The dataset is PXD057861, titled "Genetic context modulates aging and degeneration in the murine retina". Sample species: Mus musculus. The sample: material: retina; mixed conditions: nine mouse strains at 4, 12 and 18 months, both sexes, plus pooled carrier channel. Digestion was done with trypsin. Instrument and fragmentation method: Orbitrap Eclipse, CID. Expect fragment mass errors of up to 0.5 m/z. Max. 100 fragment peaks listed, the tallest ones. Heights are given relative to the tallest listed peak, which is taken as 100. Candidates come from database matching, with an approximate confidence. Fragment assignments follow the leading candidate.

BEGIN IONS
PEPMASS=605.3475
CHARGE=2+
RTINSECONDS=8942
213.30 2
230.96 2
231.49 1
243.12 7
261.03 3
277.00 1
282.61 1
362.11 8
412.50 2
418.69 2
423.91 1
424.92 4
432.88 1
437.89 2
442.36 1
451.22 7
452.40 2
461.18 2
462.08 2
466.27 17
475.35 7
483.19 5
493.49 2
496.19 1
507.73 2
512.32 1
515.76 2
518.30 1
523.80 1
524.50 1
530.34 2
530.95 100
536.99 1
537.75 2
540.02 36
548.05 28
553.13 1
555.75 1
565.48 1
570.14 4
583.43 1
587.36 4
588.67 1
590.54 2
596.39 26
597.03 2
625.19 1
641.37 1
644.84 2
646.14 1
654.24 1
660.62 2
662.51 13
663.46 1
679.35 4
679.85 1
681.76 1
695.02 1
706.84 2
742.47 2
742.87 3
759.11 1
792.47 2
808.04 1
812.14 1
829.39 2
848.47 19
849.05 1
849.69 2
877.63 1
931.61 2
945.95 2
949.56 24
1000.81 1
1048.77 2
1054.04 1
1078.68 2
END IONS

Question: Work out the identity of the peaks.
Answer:
* 261.03 = y_2 +EL
* 362.11 = y_3 +T
* 548.05 = y_4 +W
* 679.35 = y_5 +M
* 792.47 = y_6 +L
* 530.95 = b_2 +[+304.2071]-IL
* 662.51 = b_3 +M
* 848.47 = b_4 +W
* 949.56 = b_5 +T
* 1078.68 = b_6 +E
* 243.12 = y_2-18
* 530.34 = y_4-18
* 596.39 = precursor-18(2+)
* 663.46 = b_3 iso1

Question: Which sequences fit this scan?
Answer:
1. [+304.2071]-ILMWTEL [99%]

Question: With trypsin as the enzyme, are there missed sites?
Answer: Count: 0.

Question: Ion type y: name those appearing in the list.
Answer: y2, y3, y4, y5 and y6.